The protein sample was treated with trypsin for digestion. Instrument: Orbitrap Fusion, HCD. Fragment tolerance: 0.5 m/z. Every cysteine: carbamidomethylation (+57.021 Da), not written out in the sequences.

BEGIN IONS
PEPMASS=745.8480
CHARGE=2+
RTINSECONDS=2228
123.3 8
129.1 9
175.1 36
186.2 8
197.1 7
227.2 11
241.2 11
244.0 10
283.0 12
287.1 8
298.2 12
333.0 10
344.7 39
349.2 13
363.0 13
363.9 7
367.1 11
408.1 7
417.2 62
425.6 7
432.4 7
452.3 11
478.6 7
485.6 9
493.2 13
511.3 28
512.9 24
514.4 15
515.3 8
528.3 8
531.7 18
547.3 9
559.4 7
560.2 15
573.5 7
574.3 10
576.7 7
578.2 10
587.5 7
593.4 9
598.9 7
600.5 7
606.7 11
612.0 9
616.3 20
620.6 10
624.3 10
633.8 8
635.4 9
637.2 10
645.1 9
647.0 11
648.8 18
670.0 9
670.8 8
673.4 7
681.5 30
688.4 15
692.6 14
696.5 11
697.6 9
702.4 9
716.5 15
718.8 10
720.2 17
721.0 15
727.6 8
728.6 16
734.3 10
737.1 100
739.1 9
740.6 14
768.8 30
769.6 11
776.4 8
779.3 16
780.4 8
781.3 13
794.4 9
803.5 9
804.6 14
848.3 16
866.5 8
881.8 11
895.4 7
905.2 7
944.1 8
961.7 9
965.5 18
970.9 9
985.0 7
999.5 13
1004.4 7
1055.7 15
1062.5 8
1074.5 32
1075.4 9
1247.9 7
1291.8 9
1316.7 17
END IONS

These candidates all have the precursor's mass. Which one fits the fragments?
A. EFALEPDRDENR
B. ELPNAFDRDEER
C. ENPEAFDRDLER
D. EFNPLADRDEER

The answer is C. Count of matched b and y ions: 5 for A, 4 for B, 11 for C and 3 for D.

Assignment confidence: 99%
Explained peaks:
m/z 737.1: precursor-H2O²⁺
m/z 417.2: y3
m/z 175.1: y1
m/z 1074.5: b9
m/z 681.5: y11²⁺
m/z 511.3: y8²⁺
m/z 1316.7: b11
m/z 688.4: y5 or b6
m/z 227.2: b2-NH3
m/z 244.0: b2
m/z 803.5: y6
m/z 1075.4: b9 isotope
m/z 1004.4: y8-NH3